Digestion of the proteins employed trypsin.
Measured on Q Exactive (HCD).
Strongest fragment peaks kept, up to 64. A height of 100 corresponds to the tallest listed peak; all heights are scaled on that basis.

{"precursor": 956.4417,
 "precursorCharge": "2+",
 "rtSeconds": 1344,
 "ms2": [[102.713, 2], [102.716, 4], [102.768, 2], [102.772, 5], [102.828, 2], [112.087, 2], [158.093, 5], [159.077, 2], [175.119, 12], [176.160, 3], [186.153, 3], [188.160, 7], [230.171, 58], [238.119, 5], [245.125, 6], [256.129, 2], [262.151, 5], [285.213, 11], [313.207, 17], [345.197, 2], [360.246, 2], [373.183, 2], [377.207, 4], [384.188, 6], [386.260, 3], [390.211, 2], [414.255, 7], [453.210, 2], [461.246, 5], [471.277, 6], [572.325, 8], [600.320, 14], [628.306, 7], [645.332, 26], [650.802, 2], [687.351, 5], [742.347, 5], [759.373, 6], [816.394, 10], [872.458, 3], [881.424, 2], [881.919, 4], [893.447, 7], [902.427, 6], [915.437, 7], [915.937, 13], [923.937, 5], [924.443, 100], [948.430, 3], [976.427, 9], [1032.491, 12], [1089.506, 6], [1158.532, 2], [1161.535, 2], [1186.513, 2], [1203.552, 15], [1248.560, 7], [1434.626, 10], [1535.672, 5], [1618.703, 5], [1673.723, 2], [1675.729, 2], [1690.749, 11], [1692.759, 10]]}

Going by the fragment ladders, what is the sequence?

The precursor at m/z 956.4417 with charge 2+ has a neutral mass of 1910.869 Da.

The y series is read from the C-terminus and starts from water plus a proton (19.018):
y1 175.119: +156.101 = R
y2 262.151: +87.032 = S
y3 390.211: +128.060 = Q
y4 461.246: +71.035 = A
y6 645.332: +184.086 = a gap that could be P + S
y7 759.373: +114.041 = N
y8 872.458: +113.085 = L/I
y9 1032.491: +160.033 = C(+57.02)
y10 1161.535: +129.044 = E
y11 1248.560: +87.025 = S
y? 1434.626: +186.066 = a gap that could be W, or A + D, or E + G
y? 1535.672: +101.046 = T
From: last y ion; to: whole peptide (MH+); difference: 376.20 = M(+15.99) with the terminal +229.16

Together the steps give [TMT6plex]-M[Oxidation]T<186.066>SEC[Carbamidomethyl]LN<184.086>AQSR, with each open stretch written as its mass. Mass does not tell L from I, so L stands for either.

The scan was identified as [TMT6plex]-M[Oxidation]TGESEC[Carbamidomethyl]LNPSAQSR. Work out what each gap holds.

Gap 186.066 -> GE (186.064)
Gap 184.086 -> PS (184.085)
Total: 1910.867 Da calculated, 1910.869 Da from the precursor.

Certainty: very high
Peak labels: 112.087 [imm R-17] | 158.093 [y1-17] | 175.119 [y1] | 230.171 [whole tag] | 238.119 [PSA-18 internal] | 245.125 [y2-17] | 256.129 [PSA internal] | 262.151 [y2] | 373.183 [y3-17] | 377.207 [b1] | 384.188 [PSAQ internal] | 390.211 [y3] | 414.255 [b2-64] | 461.246 [y4] | 471.277 [b3-64] | 600.320 [b4-64] | 628.306 [y6-17] | 645.332 [y6] | 687.351 [b5-64] | 742.347 [y7-17] | 759.373 [y7] | 816.394 [b6-64] | 872.458 [y8] | 924.443 [parent-64^2+] | 976.427 [b7-64] | 1032.491 [y9] | 1089.506 [b8-64] | 1161.535 [y10] | 1203.552 [b9-64] | 1248.560 [y11] | 1434.626 [y13] | 1535.672 [y14]